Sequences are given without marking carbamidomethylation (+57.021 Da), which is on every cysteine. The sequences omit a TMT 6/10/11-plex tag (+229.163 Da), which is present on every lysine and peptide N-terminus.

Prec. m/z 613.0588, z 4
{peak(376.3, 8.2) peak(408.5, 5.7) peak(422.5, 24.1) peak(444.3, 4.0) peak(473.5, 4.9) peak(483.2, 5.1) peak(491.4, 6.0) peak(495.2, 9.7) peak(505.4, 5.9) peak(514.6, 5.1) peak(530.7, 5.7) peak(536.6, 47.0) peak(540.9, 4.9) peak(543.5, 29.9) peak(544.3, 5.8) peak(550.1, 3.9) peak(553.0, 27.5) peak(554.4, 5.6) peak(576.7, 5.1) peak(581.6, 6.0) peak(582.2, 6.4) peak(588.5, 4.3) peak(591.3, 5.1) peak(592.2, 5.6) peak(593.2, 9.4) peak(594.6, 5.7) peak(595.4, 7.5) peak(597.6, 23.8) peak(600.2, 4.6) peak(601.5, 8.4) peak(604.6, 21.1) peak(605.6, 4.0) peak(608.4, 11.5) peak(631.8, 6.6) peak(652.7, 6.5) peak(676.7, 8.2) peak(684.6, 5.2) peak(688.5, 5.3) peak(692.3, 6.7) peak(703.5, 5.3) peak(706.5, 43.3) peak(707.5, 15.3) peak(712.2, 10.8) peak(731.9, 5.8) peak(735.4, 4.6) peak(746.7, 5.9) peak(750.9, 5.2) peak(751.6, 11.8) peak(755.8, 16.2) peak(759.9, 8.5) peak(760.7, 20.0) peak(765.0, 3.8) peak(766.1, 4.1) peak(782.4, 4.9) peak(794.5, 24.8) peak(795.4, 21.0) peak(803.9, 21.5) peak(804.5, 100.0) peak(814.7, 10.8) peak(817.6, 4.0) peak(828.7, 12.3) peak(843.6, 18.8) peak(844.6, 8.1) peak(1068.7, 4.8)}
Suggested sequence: LTVYHPSAYLSGHWLCCR
Chance of being right: 0.99
Mods: only the fixed ones; Molecular formula: C108[13C]4H166N29[15N]O28S2; Error: +1.1 ppm; Intensity explained: 45%; Cleavages seen: 11 of 17; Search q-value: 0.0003; Protein: Ras GTPase-activating protein 3 (RASA3, Q14644); Protein positions: 683-700; Species: Homo sapiens; Order not shown by the fragments: L1-T2, Y9-G12, C16-R18
Fragment assignments:
y3+	495.2
y4+	608.4
y5+	794.5
y10++	676.7
y11++	712.2
y12++	755.8
y13++	803.9
y13+++	536.6
b2+	444.3
b3+	543.5
b4+	706.5
b5+	843.6
b5++	422.5
b12++	759.9
b13++	828.7
b13+++	553.0
y4-NH3+	591.3
b4+ isotope	707.5
b5+ isotope	844.6

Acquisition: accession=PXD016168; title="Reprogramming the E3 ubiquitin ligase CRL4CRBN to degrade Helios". Organism of origin: Homo sapiens. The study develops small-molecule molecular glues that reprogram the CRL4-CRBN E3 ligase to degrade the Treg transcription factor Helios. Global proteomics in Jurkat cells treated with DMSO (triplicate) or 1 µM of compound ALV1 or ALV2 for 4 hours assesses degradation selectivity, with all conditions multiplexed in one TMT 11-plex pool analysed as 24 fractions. The proteins were cleaved with trypsin. Instrument used: Orbitrap Fusion Lumos. Fragmentation used: CID. Low-resolution MS/MS; allow 0.5 m/z on fragment masses.